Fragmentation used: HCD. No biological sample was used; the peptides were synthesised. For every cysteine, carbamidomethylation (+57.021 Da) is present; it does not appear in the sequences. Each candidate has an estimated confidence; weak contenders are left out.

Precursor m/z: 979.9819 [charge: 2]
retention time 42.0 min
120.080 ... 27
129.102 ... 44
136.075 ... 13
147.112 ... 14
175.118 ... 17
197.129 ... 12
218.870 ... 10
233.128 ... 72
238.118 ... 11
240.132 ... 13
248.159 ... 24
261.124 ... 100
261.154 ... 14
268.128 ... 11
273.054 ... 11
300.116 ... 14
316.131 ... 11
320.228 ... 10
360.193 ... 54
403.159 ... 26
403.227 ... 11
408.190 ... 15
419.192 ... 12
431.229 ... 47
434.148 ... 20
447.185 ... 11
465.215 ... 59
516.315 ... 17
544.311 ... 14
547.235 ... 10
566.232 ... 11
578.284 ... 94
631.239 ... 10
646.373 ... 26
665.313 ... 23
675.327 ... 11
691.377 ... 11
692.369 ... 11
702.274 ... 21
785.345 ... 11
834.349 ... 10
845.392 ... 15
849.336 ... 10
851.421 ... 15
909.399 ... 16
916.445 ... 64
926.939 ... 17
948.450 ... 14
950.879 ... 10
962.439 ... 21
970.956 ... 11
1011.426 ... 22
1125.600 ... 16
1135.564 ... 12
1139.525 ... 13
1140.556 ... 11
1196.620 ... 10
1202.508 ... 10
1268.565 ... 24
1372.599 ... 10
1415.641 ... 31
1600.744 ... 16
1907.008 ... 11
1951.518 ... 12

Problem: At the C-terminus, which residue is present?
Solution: Lysine, i.e. K.

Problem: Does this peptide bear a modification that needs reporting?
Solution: No.

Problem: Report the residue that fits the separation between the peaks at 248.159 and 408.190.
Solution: The observed gap, 160.031, agrees with the residue mass of cysteine (C) with carbamidomethylation, 160.031.

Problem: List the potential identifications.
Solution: PYVALFEKCCLIGCTK, 99%

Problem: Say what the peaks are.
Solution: 147.112: y(1) | 248.159: y(2) | 408.190: y(3) | 465.215: y(4) | 851.421: y(7) | 1011.426: y(8) | 1139.525: y(9) | 1415.641: y(11) | 261.124: b(2) | 360.193: b(3) | 431.229: b(4) | 544.311: b(5) | 691.377: b(6) | 1268.565: b(10) | 129.102: y(1)-H2O | 233.128: a(2) | 516.315: a(5) | 970.956: prec-H2O²⁺ | 434.148: int CCL | 547.235: int CCLI | 120.080: imm(F) | 136.075: imm(Y)

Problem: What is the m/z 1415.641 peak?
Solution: Identity of m/z 1415.641: y(11) - the last 11 residues (FEKCCLIGCTK), charge 1+.